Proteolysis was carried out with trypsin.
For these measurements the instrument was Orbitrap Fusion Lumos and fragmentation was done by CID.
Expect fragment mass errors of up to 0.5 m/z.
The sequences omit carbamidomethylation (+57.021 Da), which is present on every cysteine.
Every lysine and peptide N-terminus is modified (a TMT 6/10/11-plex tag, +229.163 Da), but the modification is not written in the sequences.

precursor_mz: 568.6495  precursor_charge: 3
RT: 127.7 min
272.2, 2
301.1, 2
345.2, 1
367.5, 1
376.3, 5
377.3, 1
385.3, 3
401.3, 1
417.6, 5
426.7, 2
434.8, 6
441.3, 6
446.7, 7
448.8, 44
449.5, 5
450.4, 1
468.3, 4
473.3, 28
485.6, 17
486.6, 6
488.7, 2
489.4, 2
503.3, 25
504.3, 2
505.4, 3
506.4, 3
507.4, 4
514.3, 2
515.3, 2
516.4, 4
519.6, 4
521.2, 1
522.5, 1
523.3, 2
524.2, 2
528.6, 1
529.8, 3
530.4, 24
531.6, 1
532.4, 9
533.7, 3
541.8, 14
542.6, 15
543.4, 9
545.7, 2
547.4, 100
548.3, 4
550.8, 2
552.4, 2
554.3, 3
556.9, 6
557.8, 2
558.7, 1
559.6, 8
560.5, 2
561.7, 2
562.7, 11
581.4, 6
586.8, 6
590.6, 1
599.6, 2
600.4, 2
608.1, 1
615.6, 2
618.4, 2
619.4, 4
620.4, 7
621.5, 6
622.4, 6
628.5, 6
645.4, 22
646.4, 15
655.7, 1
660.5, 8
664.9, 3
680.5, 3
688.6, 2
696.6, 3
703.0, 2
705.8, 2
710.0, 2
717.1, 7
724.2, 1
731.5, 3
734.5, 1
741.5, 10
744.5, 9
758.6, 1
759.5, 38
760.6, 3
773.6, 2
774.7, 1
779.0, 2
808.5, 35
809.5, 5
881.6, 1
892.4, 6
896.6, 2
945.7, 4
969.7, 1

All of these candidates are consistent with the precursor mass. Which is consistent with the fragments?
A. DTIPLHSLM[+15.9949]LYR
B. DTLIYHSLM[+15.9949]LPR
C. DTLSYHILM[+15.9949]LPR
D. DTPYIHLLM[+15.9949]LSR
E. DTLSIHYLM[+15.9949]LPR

Answer E: DTLSIHYLM[+15.9949]LPR.

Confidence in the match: 0.99
Interpreted peaks:
272.2 y2 +PR
385.3 y3 +L
532.4 y4 +M[+15.9949]
645.4 y5 +L
808.5 y6 +Y
945.7 y7 +H
473.3 y7++
680.5 y11++
759.5 b5
896.6 b6 +H
448.8 b6++
660.5 b9++ +YLM[+15.9949]
717.1 b10++ +L
741.5 b5-H2O
562.7 precursor-H2O+++
760.6 b5 13C
809.5 y6 13C